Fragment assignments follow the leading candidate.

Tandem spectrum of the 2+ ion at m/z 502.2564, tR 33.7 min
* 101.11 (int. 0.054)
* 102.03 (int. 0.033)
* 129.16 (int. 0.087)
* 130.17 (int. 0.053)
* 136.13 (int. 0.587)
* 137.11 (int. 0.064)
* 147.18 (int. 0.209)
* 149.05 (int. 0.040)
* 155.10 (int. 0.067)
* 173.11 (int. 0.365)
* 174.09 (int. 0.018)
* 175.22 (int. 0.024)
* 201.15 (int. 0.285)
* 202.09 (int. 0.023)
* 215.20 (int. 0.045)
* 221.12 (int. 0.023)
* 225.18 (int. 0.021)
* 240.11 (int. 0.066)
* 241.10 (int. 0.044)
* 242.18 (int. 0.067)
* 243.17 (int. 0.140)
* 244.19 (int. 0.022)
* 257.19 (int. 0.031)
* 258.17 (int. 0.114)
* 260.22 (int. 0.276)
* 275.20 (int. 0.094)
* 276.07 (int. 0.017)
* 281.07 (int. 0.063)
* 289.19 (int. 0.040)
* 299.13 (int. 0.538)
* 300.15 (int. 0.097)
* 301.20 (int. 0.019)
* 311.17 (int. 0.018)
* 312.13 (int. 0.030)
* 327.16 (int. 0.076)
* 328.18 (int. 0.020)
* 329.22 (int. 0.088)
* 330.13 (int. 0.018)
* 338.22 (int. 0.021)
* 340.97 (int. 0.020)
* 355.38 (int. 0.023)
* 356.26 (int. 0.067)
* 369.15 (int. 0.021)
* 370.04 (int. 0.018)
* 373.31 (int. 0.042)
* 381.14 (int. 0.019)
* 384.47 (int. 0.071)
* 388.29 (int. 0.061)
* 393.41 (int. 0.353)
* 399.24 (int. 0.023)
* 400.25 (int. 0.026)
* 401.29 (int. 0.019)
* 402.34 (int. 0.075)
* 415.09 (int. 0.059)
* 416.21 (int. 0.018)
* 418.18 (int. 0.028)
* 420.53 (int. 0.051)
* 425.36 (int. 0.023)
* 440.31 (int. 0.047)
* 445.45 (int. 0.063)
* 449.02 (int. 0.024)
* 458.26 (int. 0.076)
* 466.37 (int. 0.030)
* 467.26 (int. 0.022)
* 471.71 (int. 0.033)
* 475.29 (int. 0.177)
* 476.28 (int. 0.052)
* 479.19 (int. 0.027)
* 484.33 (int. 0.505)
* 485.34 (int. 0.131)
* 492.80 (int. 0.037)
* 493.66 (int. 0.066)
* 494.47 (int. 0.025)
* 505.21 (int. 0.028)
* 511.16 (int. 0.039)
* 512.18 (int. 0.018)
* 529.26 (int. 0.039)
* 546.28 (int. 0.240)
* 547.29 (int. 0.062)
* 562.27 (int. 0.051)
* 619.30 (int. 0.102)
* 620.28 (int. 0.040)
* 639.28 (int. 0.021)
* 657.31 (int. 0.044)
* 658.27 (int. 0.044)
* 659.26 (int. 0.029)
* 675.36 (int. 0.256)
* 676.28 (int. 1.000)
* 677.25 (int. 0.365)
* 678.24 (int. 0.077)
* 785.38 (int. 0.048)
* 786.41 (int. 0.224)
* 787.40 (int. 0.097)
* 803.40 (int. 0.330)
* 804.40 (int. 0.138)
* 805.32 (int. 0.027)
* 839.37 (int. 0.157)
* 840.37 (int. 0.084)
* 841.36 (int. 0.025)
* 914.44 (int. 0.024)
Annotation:
| m/z | ion |
|---|---|
| 147.18 | y1 +K |
| 275.20 | y2 +Q |
| 388.29 | y3 +L |
| 475.29 | y4 +S |
| 546.28 | y5 +A |
| 675.36 | y6 +E |
| 803.40 | y7 +Q |
| 201.15 | b2 +AE |
| 329.22 | b3 +Q |
| 529.26 | b5 +EA |
| 129.16 | y1-H2O |
| 257.19 | y2-H2O |
| 258.17 | y2-NH3 |
| 786.41 | y7-NH3 |
| 393.41 | y7-H2O^2+ |
| 914.44 | y8-H2O |
| 311.17 | b3-H2O |
| 312.13 | b3-NH3 |
| 511.16 | b5-H2O |
| 839.37 | b8-H2O |
| 173.11 | a2 |
| 476.28 | y4 13C |
| 547.29 | y5 13C |
| 787.40 | y7-NH3 13C |
| 804.40 | y7 13C |
Putative peptide: AEQEASLQK (prob. 0.99)
PTMs: none; Molecular formula: C41H70N12O17; Theoretical neutral mass: 1002.4982 Da; Precursor error: +0.1 ppm; Intensity explained: 36%; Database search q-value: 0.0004; Observed mass: 1002.498 Da; Order taken from the database: A1-E2

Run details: Protease used: trypsin. The spectra were recorded with HCD fragmentation. Fragment masses are of low resolution, good to about 0.5 m/z.